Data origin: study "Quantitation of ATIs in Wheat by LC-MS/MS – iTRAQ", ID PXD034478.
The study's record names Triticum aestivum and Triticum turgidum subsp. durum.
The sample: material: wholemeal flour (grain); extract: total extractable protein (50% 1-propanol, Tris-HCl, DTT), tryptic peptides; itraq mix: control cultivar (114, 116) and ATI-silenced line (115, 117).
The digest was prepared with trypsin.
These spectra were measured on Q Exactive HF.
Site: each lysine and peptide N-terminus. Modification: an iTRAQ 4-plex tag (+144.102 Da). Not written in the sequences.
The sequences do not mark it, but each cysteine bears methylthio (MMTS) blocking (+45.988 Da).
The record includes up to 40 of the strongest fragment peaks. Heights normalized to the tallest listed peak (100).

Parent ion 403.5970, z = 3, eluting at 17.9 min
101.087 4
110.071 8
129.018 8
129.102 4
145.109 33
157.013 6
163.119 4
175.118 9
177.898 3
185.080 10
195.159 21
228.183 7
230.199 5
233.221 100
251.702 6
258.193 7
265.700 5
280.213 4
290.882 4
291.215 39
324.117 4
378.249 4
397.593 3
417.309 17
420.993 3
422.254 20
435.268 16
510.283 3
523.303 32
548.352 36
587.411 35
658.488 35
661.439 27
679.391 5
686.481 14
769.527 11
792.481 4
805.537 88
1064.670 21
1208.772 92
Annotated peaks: 1208.772 = precursor; 291.215 = y1; 658.488 = a4; 587.411 = b3; 145.109 = whole tag; 523.303 = y3; 422.254 = y2; 417.309 = b1; 686.481 = b4; 769.527 = b5-H2O; 265.700 = b2++; 679.391 = y5; 792.481 = y6; 397.593 = precursor-H2O+++
Proposed peptides:
1. KLGVTMK [99%]
Mods: only the fixed ones
Calculated mass: 1207.7688 Da
Matched intensity: 46%
Bond coverage: 6 of 6
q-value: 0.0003